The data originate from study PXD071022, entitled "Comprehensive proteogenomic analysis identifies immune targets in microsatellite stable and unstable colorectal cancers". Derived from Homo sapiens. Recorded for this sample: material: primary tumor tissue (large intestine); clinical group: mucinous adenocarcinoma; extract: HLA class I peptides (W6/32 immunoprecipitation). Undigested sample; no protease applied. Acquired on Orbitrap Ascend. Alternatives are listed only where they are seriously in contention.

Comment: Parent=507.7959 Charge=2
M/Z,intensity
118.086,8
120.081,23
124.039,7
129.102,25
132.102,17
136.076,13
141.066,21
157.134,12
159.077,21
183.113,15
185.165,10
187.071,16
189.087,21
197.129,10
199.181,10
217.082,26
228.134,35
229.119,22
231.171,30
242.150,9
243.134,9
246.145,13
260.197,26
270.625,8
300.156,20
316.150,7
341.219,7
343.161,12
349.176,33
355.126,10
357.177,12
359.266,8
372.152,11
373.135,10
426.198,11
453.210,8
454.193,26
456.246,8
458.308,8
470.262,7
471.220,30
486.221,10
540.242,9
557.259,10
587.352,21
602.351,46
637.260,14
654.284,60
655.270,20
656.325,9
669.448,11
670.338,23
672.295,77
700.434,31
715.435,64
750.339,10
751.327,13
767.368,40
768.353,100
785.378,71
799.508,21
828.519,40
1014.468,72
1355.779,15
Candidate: GEILNEVKI, probability 99%
Modified residues: none | Backbone bonds with an ion: 6 of 8 | Protein match: Enhancer of polycomb homolog 2 (EPC2, Q52LR7) | Observed mass: 1013.577 Da | Residues whose order the peaks leave open: G1-E2, N5-E6
What each peak is: 132.102 = y1+ | 159.077 = a2+ | 187.071 = b2+ | 260.197 = y2+ | 300.156 = b3+ | 359.266 = y3+ | 602.351 = y5+ | 656.325 = b6+ | 715.435 = y6+ | 828.519 = y7+
Probably mixed in: SEVLEAIRV (2+), giving 118.086 = y1+ | 217.082 = b2+ | 316.150 = b3+ | 458.308 = y4+ | 587.352 = y5+ | 700.434 = y6+ | 799.508 = y7+